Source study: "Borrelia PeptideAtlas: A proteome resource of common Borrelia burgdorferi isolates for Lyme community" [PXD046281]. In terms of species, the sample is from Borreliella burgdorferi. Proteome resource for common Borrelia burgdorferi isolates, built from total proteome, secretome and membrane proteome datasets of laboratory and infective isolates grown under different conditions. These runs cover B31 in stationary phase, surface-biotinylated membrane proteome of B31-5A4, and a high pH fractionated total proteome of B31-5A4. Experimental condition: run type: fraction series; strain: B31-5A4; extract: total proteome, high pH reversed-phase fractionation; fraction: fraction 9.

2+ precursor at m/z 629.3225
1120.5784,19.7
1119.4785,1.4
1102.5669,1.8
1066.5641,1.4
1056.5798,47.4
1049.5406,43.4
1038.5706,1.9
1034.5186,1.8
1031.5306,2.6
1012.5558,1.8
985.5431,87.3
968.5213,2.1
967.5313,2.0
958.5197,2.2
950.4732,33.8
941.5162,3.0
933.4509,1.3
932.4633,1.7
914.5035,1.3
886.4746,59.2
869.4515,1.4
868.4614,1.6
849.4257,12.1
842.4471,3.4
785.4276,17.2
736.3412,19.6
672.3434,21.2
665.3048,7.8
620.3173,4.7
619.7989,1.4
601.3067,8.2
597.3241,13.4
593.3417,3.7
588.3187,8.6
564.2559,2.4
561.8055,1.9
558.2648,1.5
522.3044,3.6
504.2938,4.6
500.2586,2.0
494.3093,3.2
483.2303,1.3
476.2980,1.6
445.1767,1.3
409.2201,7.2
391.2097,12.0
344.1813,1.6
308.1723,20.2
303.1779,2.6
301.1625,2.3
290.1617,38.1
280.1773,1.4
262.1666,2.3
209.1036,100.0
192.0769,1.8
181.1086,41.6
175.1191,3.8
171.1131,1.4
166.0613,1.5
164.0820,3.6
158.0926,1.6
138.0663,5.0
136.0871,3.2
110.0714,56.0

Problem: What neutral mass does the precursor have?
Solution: 1256.630 Da, the result of (m/z minus 1.00728) times 2.

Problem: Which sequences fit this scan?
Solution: HAVTIATNM(ox)AGR, 0.99

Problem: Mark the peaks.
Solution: 110.0714 is H immonium, 158.0926 is y1-NH3, 171.1131 is internal AV, 175.1191 is y1, 181.1086 is a2, 209.1036 is b2, 280.1773 is a3, 290.1617 is b3-H2O, 303.1779 is y3, 308.1723 is b3, 391.2097 is b4-H2O, 409.2201 is b4, 494.3093 is a5, 500.2586 is y5-CH4SO, 504.2938 is b5-H2O, 522.3044 is b5, 564.2559 is y5, 593.3417 is b6, 597.3241 is p-CH4SO++, 601.3067 is y6-CH4SO, 620.3173 is p-H2O++, 665.3048 is y6, 672.3434 is y7-CH4SO, 736.3412 is y7, 785.4276 is y8-CH4SO, 849.4257 is y8, 886.4746 is y9-CH4SO, 932.4633 is y9-H2O, 933.4509 is y9-NH3, 950.4732 is y9, 985.5431 is y10-CH4SO, 1031.5306 is y10-H2O, 1049.5406 is y10, 1056.5798 is y11-CH4SO, 1102.5669 is y11-H2O, 1120.5784 is y11

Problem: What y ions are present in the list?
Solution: y1, y3, y5, y6, y7, y8, y9, y10 and y11.

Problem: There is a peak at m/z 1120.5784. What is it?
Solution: Peak m/z 1120.5784 -> y11: the last 11 residues (AVTIATNMAGR), charge 1+.